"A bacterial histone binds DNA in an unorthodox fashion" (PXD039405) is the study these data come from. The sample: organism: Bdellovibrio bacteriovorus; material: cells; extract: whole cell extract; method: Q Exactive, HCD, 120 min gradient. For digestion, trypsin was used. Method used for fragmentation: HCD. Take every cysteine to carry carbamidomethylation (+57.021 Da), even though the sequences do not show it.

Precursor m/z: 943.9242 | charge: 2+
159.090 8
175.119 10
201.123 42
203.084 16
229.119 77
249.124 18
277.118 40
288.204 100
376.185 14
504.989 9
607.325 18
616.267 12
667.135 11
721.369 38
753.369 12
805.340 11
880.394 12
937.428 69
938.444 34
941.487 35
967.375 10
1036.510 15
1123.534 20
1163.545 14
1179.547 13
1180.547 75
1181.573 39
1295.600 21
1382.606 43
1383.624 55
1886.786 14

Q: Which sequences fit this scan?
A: VEFESDGSVTDNGFDIR [0.99]

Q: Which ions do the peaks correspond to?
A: 175.12 [y(1) +R], 288.20 [y(2) +I], 607.33 [y(5) +GFD], 721.37 [y(6) +N], 937.43 [y(8) +TD], 1036.51 [y(9) +V], 1123.53 [y(10) +S], 1180.55 [y(11) +G], 1295.60 [y(12) +D], 1382.61 [y(13) +S], 229.12 [b(2) +VE], 376.19 [b(3) +F], 1163.55 [y(11)-NH3], 201.12 [a(2)], 249.12 [internal-EF-CO], 277.12 [internal-EF]

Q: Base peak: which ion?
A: Ion y(2) is the peak at m/z 288.204: the last 2 residues (IR), charge 1+.

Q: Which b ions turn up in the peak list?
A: b2 and b3.